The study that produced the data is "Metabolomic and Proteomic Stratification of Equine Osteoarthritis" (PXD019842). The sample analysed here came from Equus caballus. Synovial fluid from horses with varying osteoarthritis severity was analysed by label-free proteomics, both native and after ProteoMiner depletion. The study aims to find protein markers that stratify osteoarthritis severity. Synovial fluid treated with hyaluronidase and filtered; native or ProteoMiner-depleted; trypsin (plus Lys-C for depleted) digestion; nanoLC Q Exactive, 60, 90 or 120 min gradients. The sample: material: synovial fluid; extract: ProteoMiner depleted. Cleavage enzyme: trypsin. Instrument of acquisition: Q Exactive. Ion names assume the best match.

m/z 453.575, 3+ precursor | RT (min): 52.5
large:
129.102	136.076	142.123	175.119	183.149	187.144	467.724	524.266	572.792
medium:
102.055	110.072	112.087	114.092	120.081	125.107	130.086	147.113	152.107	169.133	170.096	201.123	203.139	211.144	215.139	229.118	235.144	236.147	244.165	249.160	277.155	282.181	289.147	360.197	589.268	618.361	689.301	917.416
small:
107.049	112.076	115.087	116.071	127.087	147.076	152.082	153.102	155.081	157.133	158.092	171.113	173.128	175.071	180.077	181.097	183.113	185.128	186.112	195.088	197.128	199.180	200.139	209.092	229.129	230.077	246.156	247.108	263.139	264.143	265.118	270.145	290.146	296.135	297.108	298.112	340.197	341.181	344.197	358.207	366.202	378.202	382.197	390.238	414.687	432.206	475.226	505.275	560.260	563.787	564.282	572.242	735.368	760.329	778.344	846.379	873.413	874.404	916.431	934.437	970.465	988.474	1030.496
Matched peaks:
| m/z | ion |
|---|---|
| 175.12 | y1 +R |
| 432.21 | y3 +C[Carbamidomethyl]P |
| 524.27 | y8++ |
| 572.79 | y9++ +P |
| 382.20 | y9+++ |
| 215.14 | b2 +TI |
| 249.16 | b5++ +PKG |
| 158.09 | y1-NH3 |
| 1030.50 | y8-NH3 |
| 564.28 | y9-NH3++ |
| 197.13 | b2-H2O |
| 187.14 | a2 |
| 112.09 | imm. R-NH3 |
Sequence: TIPKGMWIC[Carbamidomethyl]PR
Estimated confidence: 0.85
Mods: carbamidomethylation on C9
Elemental formula: C61H99N17O14S2
Theoretical neutral mass: 1357.6999 Da
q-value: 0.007
Observed mass: 1357.703 Da
Order not shown by the fragments: T1-I2, K4-G5, M6-I8, C9-P10
Likely interfering peptide: IYLYTLNDNAR [z=3] - y2 246.16, b2 277.16, y3 360.20, b3 390.24, y4 475.23, y5 589.27